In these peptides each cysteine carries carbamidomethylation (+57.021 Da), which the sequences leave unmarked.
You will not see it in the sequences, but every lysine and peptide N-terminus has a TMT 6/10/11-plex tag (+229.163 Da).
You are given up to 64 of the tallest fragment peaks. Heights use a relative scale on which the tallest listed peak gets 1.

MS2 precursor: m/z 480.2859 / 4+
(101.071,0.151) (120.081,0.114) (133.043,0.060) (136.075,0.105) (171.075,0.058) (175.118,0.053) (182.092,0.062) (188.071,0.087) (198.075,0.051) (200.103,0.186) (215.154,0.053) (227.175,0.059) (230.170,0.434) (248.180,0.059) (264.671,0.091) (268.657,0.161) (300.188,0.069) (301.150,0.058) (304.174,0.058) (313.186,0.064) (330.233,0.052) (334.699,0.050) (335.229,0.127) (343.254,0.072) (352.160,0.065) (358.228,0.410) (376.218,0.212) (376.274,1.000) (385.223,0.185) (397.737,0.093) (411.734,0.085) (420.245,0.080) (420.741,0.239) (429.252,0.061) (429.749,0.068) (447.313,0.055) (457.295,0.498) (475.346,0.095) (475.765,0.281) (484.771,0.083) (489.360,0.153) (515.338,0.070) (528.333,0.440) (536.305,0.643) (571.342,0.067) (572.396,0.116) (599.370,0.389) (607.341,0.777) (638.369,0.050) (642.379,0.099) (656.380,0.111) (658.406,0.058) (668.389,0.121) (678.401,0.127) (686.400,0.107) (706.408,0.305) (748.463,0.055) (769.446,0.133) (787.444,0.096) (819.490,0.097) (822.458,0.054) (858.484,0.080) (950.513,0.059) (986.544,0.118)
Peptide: QVAASTAQLLVACK
Certainty: near certain
Mods: only the fixed ones; Calculated mass: 1917.1123 Da; Error: +1.1 ppm; Intensity explained: 63%; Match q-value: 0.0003
Marked peaks:
immonium Q 101.071
immonium C(cam) 133.043
internal AQ 200.103
internal LL 227.175
whole tag 230.170
y2++ 268.657
internal TAQ 301.150
y3++ 304.174
internal AQL 313.186
a1 330.233
b1 358.228
y1 376.274
b2 457.295
b3 528.333
y2 536.305
b4 599.370
y3 607.341
a5 658.406
b5-H2O 668.389
b5 686.400
y4 706.408
b6 787.444
y5 819.490
b7 858.484
b8 986.544

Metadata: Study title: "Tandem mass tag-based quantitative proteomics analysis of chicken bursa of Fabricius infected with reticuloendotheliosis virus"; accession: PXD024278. The sample is from Gallus gallus. Sample details: strain: specific-pathogen-free chicken; material: bursa of Fabricius; fraction: 5. Protease: trypsin. For these measurements the instrument was Q Exactive Plus and fragmentation was done by HCD.